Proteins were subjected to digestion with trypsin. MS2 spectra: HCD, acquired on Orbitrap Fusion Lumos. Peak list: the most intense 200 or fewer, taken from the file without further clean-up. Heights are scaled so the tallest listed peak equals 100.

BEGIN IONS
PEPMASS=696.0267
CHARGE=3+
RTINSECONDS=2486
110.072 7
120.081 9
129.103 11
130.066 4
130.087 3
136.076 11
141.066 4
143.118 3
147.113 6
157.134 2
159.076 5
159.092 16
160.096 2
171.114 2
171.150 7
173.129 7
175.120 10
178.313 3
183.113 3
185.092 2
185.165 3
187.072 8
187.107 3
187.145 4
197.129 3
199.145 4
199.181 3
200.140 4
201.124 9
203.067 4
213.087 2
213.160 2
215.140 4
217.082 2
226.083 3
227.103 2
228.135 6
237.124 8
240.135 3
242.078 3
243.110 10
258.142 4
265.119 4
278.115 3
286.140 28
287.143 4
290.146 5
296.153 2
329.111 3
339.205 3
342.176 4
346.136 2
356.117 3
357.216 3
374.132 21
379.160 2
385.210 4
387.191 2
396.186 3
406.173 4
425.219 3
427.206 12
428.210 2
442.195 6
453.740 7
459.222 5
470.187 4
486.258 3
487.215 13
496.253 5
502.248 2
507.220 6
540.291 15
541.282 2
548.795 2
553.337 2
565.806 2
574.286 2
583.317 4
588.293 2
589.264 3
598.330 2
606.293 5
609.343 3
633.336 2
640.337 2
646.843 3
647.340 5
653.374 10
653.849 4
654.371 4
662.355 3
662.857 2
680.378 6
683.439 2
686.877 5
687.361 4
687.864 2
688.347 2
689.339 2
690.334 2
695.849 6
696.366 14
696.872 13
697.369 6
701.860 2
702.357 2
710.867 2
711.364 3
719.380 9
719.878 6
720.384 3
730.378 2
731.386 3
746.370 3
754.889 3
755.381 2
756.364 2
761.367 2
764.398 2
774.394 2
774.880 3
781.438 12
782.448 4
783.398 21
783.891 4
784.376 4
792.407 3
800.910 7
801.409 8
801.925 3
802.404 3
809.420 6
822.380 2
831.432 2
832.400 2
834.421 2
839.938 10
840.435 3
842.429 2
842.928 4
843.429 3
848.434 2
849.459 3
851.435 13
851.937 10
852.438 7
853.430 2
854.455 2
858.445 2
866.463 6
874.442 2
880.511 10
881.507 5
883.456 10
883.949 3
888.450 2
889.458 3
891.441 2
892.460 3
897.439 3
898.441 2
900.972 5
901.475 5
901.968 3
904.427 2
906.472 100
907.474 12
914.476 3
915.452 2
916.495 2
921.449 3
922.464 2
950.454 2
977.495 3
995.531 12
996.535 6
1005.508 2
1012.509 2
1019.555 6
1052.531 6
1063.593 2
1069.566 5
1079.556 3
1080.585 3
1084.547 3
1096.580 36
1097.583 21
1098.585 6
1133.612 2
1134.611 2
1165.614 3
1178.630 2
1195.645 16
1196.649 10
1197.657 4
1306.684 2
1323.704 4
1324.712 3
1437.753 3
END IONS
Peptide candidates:
  ADVVTYNQVTDVQILHDR, probability 99%
Calculated monoisotopic mass: 2085.0491 Da
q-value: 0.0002
Peak identities:
y1 175.120
y2 290.146
y3 427.206
y4 540.291
y5 653.374
y6 781.438
y7 880.511
y8 995.531
y9 1096.580
y9^2 548.795
y10 1195.645
y10^2 598.330
y11 1323.704
y11^2 662.355
y12 1437.753
y12^2 719.380
y13^2 800.910
y14^2 851.435
y15^2 900.972
b2 187.072
b3 286.140
b4 385.210
b5 486.258
y9-NH3 1079.556
y10-NH3 1178.630
y11-NH3 1306.684
y11-NH3^2 653.849
y12-NH3^2 710.867
y14-H2O^2 842.429
y14-NH3^2 842.928
y15-NH3^2 892.460
a2 159.076
a3 258.142
a4 357.216
int(NQV) 342.176
int(TYN) 379.160
int(YNQ) 406.173
int(TYNQ) 507.220
immonium H 110.072
immonium Y 136.076
b3+i 287.143
y3+i 428.210
y5+i 654.371
y11^2+i 662.857
y12-NH3^2+i 711.364
y12^2+i 719.878
y12^2+2i 720.384
y6+i 782.448
y13^2+i 801.409
y14-NH3^2+i 843.429
y14^2+i 851.937
y14^2+2i 852.438
y7+i 881.507
y15^2+i 901.475
y8+i 996.535
y9+i 1097.583
y9+2i 1098.585
y10+i 1196.649
y10+2i 1197.657
y11+i 1324.712
Likely interfering peptide: DSGNIPEAIASYR, charge 2, m/z 696.84; its peaks: b2 203.067, b4 374.132, y3 425.219, b5 487.215, y4 496.253, y6 680.378, y7 809.420, b9 897.439, y8 906.472, y9 1019.555